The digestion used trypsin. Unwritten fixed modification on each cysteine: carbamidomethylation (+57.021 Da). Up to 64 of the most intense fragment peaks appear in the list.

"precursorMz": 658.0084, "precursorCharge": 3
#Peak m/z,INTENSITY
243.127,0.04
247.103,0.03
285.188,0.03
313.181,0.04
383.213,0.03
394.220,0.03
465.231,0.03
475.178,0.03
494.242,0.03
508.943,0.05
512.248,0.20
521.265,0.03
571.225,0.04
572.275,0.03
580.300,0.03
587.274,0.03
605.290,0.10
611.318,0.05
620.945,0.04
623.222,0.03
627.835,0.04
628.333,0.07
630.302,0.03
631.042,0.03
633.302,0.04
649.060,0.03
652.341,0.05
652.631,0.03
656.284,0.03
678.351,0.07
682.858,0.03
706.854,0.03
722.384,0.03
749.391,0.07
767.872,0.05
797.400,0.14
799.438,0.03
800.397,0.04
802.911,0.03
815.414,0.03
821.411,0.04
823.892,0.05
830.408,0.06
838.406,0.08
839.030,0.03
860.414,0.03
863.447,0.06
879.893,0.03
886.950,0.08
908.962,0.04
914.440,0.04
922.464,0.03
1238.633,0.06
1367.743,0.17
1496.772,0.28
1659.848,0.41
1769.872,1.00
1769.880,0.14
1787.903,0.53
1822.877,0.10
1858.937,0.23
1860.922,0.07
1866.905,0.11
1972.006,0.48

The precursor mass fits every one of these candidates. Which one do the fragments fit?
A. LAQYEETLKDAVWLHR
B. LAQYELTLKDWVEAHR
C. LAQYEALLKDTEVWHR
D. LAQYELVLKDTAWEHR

B, sequence LAQYELTLKDWVEAHR. Number of matched b and y ions: 7 for A, 12 for B, 7 for C and 8 for D.

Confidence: 99%
Identified fragments:
1787.903: y14+
1659.848: y13+
1496.772: y12+
1858.937: y15+
512.248: y4+
1367.743: y11+
797.400: y6+
1769.880: y14-H2O+
605.290: b5+
611.318: y5+
652.341: parent-NH3+++
313.181: b3+
627.835: y10++
821.411: y13-H2O++
285.188: a3+
383.213: y3+
494.242: y4-H2O+
722.384: b12-NH3++
587.274: b5-H2O+